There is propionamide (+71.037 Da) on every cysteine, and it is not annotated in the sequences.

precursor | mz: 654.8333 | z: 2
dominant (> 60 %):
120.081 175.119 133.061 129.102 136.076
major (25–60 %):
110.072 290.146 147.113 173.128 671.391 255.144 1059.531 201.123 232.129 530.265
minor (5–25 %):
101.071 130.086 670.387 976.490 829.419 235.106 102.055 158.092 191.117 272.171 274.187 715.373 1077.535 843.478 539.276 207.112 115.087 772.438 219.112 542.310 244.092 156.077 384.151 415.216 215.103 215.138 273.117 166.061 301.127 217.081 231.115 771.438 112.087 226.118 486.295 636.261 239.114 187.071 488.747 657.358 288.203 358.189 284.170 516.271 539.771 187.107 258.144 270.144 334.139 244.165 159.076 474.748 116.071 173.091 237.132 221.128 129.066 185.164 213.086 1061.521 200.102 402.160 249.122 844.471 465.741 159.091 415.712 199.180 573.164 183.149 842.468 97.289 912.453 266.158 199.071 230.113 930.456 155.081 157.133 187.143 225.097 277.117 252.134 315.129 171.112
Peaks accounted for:
133.061	y1
232.129	y2
542.310	b4
829.419	b7
415.216	b7(2+)
976.490	b8
488.747	b8(2+)
1077.535	b9
539.276	b9(2+)
215.103	y2-NH3
1059.531	b9-H2O
530.265	b9-H2O(2+)
102.055	imm(E)
110.072	imm(H)
120.081	imm(F)
136.076	imm(Y)
Possible identities: {"KLYHSEAFTVN": "confident"}
Modifications: none | Elemental formula: C60H89N15O18 | Theoretical neutral mass: 1307.6510 Da | Mass error: +0.8 ppm | Intensity explained: 33% | Bonds covered: 5 of 10 | Source protein: Alpha-1-antitrypsin (SERPINA1, P01009) | Location: 160-170 | Organism: Homo sapiens | Neutral mass: 1307.652 Da | Cleavage: one end was not made by the enzyme | Order not fixed by the main ion series: K1-H4, S5-A7

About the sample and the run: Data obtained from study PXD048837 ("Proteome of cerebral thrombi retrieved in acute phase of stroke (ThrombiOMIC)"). The sample derives from Homo sapiens. Recorded for this sample: material: cerebral thrombus; clinical group: acute ischemic stroke with large vessel occlusion; treatment: mechanical thrombectomy; extract: gel portion 130-40 kDa, in-gel tryptic digest. Enzyme used for proteolysis: trypsin. Fragmentation: HCD; instrument: Q Exactive.